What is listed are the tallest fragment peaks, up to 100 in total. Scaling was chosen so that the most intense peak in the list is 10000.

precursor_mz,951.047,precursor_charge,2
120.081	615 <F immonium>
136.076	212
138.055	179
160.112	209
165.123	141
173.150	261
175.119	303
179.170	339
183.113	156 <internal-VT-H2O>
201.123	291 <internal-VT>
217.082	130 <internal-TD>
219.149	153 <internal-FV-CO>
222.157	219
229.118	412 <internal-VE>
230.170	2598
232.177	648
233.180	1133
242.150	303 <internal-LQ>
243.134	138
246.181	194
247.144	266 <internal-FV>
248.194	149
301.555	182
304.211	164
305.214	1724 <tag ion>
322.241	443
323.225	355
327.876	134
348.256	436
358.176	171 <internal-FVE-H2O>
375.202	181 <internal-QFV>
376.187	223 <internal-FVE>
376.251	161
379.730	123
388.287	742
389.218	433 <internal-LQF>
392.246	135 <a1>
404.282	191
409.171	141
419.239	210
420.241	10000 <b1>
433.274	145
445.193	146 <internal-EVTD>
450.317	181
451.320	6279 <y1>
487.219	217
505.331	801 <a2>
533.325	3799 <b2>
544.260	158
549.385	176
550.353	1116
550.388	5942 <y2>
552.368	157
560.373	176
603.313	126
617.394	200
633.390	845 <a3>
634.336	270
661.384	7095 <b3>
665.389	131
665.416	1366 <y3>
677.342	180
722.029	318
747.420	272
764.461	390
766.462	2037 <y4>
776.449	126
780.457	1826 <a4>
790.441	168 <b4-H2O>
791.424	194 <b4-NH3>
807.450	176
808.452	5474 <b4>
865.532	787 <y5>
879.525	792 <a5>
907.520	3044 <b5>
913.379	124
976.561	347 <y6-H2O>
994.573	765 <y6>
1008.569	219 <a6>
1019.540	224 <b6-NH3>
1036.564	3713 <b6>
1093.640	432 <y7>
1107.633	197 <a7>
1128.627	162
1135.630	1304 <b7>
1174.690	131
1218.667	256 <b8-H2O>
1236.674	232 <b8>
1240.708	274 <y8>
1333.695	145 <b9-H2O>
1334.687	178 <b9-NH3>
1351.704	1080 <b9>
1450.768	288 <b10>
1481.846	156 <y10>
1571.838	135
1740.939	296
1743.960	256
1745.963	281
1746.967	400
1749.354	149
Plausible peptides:
#1 [+304.2071]-DLQFVEVTDVK[+304.2071], very strong
Modifications: a TMTpro tag on the N-terminus and a TMTpro tag on K11
Chemical formula: C74[13C]14H143N15[15N]4O26
Theoretical neutral mass: 1900.0803 Da
Backbone bonds with an ion: 10 of 10
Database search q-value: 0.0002
Protein match: Fibronectin (Fn1, P04937)
Protein positions: 911-921

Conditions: The analysed material came from Rattus norvegicus. Recorded for this sample: material: whole brain. Proteins were proteolysed with trypsin. Tandem mass spectra were obtained on Orbitrap Fusion by means of HCD fragmentation.